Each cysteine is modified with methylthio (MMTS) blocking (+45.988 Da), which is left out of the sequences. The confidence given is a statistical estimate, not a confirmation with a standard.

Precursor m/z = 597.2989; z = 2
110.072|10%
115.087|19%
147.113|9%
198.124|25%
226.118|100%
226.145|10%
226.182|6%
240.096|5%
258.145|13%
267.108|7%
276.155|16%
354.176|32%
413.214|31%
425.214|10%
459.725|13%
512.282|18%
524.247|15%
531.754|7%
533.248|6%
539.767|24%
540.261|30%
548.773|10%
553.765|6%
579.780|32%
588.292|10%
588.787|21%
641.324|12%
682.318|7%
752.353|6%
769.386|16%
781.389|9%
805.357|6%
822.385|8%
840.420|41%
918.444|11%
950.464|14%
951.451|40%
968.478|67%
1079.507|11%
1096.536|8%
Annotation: 413.214 y3, 588.787 p-17^2+, 276.155 y2, 524.247 b9^2+, 258.145 y2-18, 459.725 b8^2+, 918.444 b8, 588.292 p-18^2+, 110.072 immonium H, 147.113 y1, 781.389 b7, 533.248 y9^2+
Proposed peptide: KHLSGEEHEK - fairly confident
PTMs: none
Molecular formula: C50H80N16O18
Theoretical neutral mass: 1192.5836 Da
Precursor error: -0.3 ppm
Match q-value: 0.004
Protein: Ribosomal RNA processing protein 36 homolog (RRP36, Q96EU6)
Residues: 158-167
Measured neutral mass: 1192.583 Da
Order not shown by the fragments: H2-E7

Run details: Derived from Homo sapiens. Sample conditions: strain: HEK293T; material: whole-cell lysate; extract: none (whole-cell digest); pool: Control-PEROXO and HA-PEROXO cells combined, high pH fractionated. Cleavage enzyme: trypsin. Instrument of acquisition: Q Exactive HF-X.